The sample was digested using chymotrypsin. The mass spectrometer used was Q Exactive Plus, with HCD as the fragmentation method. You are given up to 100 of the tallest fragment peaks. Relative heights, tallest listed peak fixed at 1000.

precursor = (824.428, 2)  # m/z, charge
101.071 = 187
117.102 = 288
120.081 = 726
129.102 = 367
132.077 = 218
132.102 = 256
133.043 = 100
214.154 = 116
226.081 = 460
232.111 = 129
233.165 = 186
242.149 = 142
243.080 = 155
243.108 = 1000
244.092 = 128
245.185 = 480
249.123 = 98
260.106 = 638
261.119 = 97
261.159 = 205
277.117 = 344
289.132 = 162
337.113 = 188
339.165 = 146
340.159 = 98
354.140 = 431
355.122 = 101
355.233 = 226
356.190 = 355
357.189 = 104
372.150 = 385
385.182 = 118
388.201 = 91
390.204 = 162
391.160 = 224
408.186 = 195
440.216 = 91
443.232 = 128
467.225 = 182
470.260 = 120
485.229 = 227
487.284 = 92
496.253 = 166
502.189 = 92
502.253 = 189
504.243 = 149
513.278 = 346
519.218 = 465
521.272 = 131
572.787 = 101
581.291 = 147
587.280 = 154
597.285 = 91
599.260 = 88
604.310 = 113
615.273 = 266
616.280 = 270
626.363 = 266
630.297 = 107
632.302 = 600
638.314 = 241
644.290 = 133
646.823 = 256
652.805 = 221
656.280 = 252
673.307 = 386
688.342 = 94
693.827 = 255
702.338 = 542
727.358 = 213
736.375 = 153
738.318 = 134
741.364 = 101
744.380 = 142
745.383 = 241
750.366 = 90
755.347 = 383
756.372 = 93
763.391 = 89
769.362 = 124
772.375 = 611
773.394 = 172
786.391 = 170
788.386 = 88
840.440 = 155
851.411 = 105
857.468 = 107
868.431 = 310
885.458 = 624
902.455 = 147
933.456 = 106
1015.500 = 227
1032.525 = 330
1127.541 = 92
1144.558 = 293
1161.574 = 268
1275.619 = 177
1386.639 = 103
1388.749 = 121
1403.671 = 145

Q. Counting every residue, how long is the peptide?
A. The peptide is 14 residues long.

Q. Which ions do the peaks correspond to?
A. 132.102 is y1 +L, 245.185 is y2 +L, 487.284 is y4 +NQ, 763.391 is y6 +FE, 1388.749 is y12, 260.106 is b2 +VC[+57.0215], 388.201 is b3 +K, 616.280 is b5 +NN, 673.307 is b6 +G, 772.375 is b7 +V, 885.458 is b8 +L, 443.232 is b8++, 1032.525 is b9 +F, 1161.574 is b10 +E, 581.291 is b10++, 1275.619 is b11 +N, 638.314 is b11++, 1403.671 is b12 +Q, 702.338 is b12++, 355.233 is y3-H2O, 470.260 is y4-NH3, 745.383 is y6-H2O, 599.260 is b5-NH3, 656.280 is b6-NH3, 755.347 is b7-NH3, 868.431 is b8-NH3, 1015.500 is b9-NH3, 1386.639 is b12-NH3, 693.827 is b12-NH3++, 750.366 is b13-NH3++, 232.111 is a2, 744.380 is a7, 857.468 is a8, 214.154 is QL-CO internal, 226.081 is EN-H2O internal, 233.165 is LF-CO internal, 242.149 is QL internal, 243.108 is NQ internal, 244.092 is EN internal, 249.123 is FE-CO internal, 261.159 is LF internal, 277.117 is FE internal, 289.132 is C[+57.0215]K internal, 354.140 is ENQ-H2O internal, 356.190 is NQL internal, 357.189 is KNN internal, 372.150 is ENQ internal, 385.182 is NNGV internal, 390.204 is LFE internal, 391.160 is FEN internal, 504.243 is LFEN internal, 519.218 is FENQ internal, 101.071 is imm(Q), 120.081 is imm(F), 133.043 is imm(C(cam))

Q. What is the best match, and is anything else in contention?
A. VC[+57.0215]KNNGVLFENQLL [98%]